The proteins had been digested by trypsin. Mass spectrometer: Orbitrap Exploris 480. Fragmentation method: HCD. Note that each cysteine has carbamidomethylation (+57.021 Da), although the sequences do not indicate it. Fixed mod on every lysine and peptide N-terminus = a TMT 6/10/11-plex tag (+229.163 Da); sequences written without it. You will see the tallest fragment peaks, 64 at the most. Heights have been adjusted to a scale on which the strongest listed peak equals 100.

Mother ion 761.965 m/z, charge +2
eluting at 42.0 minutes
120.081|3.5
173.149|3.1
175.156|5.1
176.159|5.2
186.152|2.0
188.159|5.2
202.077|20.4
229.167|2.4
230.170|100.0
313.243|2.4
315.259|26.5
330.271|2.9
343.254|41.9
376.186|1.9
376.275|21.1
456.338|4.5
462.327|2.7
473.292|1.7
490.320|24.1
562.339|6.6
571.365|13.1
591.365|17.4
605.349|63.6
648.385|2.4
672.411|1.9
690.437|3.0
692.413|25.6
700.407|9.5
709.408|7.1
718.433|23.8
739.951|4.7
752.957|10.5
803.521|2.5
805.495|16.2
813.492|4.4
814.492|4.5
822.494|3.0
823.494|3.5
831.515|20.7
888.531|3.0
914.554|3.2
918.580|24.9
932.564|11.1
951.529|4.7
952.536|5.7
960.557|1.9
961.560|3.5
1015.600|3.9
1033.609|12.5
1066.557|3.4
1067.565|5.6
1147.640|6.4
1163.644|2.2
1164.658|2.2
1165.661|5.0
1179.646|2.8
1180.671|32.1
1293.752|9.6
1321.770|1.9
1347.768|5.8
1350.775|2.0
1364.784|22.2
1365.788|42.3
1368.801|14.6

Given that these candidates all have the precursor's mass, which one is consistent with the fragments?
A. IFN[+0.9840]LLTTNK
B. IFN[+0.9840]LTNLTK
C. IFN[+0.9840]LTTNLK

The answer is A. b and y ions matched: 13 for A, 10 for B and 10 for C.

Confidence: confident
Ion assignments: 120.081 [imm. F], 230.170 [intact tag], 315.259 [a1], 343.254 [b1], 376.186 [int(FN[+0.9840]L)], 376.275 [y1], 462.327 [a2], 473.292 [y2-NH3], 490.320 [b2], 591.365 [y3], 605.349 [b3], 690.437 [a4], 692.413 [y4], 718.433 [b4], 752.957 [prec-H2O^2+], 803.521 [a5], 805.495 [y5], 814.492 [b5-NH3], 831.515 [b5], 914.554 [b6-H2O], 918.580 [y6], 932.564 [b6], 1015.600 [b7-H2O], 1033.609 [b7], 1163.644 [y8-NH3], 1164.658 [y8-NH3 13C], 1180.671 [y8]